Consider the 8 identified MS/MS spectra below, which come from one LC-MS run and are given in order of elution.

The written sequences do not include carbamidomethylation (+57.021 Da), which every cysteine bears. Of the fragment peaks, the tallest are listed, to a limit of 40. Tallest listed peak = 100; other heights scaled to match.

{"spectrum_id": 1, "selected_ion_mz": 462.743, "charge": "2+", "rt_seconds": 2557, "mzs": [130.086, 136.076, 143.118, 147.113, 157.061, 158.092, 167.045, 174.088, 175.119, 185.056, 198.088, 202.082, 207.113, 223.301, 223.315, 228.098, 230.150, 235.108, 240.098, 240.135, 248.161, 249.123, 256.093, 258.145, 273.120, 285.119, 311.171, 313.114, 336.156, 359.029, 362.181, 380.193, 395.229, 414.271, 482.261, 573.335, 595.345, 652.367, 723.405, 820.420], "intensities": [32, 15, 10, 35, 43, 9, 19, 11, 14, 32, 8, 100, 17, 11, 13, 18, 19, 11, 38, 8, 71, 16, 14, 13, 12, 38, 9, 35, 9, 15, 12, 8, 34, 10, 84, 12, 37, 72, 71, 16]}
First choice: SNAGLSFTK (99%)
Mods: none
Intensity explained: 71%
Marked peaks: 130.09 y1-NH3, 147.11 y1, 174.09 a2, 185.06 b2-NH3, 202.08 b2, 207.11 internal SF-CO, 230.15 y2-H2O, 235.11 internal SF, 240.14 internal GLS-H2O, 248.16 y2, 249.12 internal FT, 256.09 b3-NH3, 258.15 internal GLS, 273.12 b3, 313.11 b4-NH3, 336.16 internal SFT, 395.23 y3, 482.26 y4, 595.35 y5, 652.37 y6, 723.41 y7, 820.42 y8-NH3

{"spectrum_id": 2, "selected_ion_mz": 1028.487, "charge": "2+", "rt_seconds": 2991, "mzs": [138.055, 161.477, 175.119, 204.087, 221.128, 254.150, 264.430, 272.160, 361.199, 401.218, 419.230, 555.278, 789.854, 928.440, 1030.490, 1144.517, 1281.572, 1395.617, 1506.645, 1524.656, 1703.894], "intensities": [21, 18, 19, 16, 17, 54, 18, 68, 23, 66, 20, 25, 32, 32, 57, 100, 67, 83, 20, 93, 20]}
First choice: AVTFIENHDTGSTQGHWR (99%)
Mods: none
Intensity explained: 77%
Marked peaks: 175.12 y1, 254.15 b3-H2O, 272.16 b3, 361.20 y2, 401.22 b4-H2O, 419.23 b4, 555.28 y4, 928.44 y8, 1144.52 y10, 1281.57 y11, 1395.62 y12, 1506.65 y13-H2O, 1524.66 y13

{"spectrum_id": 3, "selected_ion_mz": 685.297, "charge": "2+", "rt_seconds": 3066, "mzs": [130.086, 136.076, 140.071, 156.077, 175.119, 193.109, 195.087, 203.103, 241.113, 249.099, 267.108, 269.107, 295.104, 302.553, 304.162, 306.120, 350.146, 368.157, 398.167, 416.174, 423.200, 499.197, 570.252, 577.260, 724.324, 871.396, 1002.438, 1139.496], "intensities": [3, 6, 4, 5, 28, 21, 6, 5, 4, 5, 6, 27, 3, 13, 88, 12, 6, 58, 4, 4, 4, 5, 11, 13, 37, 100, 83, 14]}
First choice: TEHMFFASDER (99%)
Mods: none
Intensity explained: 86%
Marked peaks: 175.12 y1, 203.10 a2, 241.11 internal HM-CO, 249.10 internal EH-H2O, 267.11 internal EH, 269.11 internal HM, 304.16 y2, 350.15 b3-H2O, 368.16 b3, 416.17 internal HMF, 499.20 b4, 570.25 y9^2, 577.26 y5, 724.32 y6, 871.40 y7, 1002.44 y8, 1139.50 y9

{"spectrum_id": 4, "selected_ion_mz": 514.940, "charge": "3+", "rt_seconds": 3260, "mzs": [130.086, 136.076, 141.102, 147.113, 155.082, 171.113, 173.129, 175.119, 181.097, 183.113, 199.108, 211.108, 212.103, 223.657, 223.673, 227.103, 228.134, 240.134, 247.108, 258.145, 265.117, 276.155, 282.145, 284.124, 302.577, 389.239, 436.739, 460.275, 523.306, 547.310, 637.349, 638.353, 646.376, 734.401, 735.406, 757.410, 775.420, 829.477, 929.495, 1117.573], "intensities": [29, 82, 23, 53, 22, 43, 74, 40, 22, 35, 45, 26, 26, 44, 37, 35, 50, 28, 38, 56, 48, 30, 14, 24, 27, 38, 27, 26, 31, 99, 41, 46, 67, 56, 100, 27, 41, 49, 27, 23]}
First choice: INPTTSGPEVSALEK (99%)
Mods: none
Intensity explained: 39%
Marked peaks: 130.09 y1-NH3, 147.11 y1, 211.11 b2-NH3, 228.13 b2, 258.15 y2-H2O, 276.16 y2, 284.12 internal GPE, 389.24 y3, 436.74 y8^2, 460.28 y4, 547.31 y5, 646.38 y6, 757.41 y7-H2O, 775.42 y7, 929.50 y9, 1117.57 y11

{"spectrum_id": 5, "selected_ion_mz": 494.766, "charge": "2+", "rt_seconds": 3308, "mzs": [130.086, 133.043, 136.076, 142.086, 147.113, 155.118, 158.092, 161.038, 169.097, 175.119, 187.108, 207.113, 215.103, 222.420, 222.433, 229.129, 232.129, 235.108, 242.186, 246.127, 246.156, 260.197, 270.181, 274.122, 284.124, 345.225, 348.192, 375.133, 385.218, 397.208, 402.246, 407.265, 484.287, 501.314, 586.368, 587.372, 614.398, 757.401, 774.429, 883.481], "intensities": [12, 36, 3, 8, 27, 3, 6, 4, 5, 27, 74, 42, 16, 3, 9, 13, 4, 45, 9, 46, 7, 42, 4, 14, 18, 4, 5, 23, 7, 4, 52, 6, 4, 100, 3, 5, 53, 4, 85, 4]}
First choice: DVCIVGVAR (99%)
Mods: only the fixed ones
Intensity explained: 69%
Marked peaks: 133.04 C(cam) immonium, 158.09 y1-NH3, 175.12 y1, 187.11 a2, 215.10 b2, 229.13 y2-NH3, 246.13 internal CI-CO, 246.16 y2, 270.18 internal IVG, 274.12 internal CI, 345.23 y3, 375.13 b3, 385.22 y4-NH3, 402.25 y4, 484.29 y5-NH3, 501.31 y5, 614.40 y6, 757.40 y7-NH3, 774.43 y7

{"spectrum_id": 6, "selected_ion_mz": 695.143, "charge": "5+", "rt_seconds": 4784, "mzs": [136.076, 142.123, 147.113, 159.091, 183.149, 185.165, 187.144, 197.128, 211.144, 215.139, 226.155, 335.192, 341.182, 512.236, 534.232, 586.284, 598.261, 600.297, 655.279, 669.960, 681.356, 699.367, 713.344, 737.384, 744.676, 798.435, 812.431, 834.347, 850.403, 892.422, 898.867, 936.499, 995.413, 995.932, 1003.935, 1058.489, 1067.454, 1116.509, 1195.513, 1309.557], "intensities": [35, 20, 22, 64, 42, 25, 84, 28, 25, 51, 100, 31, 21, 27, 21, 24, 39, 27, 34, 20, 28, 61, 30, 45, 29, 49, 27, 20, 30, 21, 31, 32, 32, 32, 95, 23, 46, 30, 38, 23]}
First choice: ITEQAGVVLTLDPKPIEGDWNGAGCHTNYSTK (90%)
Mods: only the fixed ones
Intensity explained: 77%
Marked peaks: 136.08 Y immonium, 147.11 y1, 183.15 internal PI-CO, 187.14 a2, 197.13 b2-H2O, 211.14 internal PI, 215.14 b2, 226.16 internal PK, 335.19 y3, 341.18 internal DPK, 512.24 internal PIEGD, 534.23 y9^2, 598.26 y11^2, 600.30 b6, 655.28 y12^2, 681.36 b7-H2O, 699.37 b7, 713.34 y6, 744.68 y20^3, 798.44 b8, 834.35 y15^2, 850.40 y7, 898.87 y16^2, 995.41 y18-NH3^2, 1003.94 y18^2, 1067.45 y9, 1116.51 y20^2, 1195.51 y11, 1309.56 y12

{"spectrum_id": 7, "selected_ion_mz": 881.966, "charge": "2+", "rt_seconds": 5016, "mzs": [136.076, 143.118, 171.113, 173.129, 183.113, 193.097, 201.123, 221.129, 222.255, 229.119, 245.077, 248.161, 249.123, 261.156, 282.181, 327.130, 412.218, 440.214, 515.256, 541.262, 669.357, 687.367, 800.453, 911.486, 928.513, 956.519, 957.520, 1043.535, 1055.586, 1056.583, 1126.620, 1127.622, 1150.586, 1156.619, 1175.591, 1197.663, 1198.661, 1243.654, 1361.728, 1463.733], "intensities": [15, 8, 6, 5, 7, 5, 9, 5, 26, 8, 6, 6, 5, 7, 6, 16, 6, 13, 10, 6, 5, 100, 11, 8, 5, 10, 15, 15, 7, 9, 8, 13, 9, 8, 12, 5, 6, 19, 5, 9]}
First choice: LSVGYSLDQIPNDITK (99%)
Mods: none
Intensity explained: 60%
Marked peaks: 136.08 Y immonium, 173.13 a2, 183.11 b2-H2O, 201.12 b2, 229.12 internal LD, 248.16 y2, 282.18 b3-H2O, 327.13 internal PND, 440.21 internal IPND, 541.26 internal PNDIT, 669.36 y6-H2O, 687.37 y6, 800.45 y7, 911.49 y8-NH3, 928.51 y8, 1043.54 y9, 1156.62 y10, 1243.65 y11, 1463.73 y13
Further peaks fit a co-eluting peptide: DGIDYAAVTVQLPGGER (2+, m/z 880.94): 515.26 y5, 956.52 y9, 1055.59 y10, 1126.62 y11, 1197.66 y12

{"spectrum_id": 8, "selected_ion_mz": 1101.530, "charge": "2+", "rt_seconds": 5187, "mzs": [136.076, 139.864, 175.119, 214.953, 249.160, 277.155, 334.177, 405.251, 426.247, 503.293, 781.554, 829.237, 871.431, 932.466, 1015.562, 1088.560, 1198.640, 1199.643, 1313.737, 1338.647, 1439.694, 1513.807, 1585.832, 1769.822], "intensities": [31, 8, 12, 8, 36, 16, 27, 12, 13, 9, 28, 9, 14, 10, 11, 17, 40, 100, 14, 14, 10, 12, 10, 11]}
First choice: YIGVSNETSYGVMEFVHAAK (90%)
Mods: none
Intensity explained: 39%
Marked peaks: 136.08 Y immonium, 249.16 a2, 277.16 b2, 334.18 b3, 426.25 y4, 932.47 y8, 1088.56 y10, 1338.65 y12, 1439.69 y13, 1769.82 y16

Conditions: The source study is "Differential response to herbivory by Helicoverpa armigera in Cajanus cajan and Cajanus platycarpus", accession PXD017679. Sampled organism(s): Cajanus cajan. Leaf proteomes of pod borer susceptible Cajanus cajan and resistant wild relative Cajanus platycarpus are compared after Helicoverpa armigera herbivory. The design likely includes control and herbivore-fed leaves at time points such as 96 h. Experimental condition: material: leaf. Peptides were generated by digestion with trypsin. The instrument used was Q Exactive HF.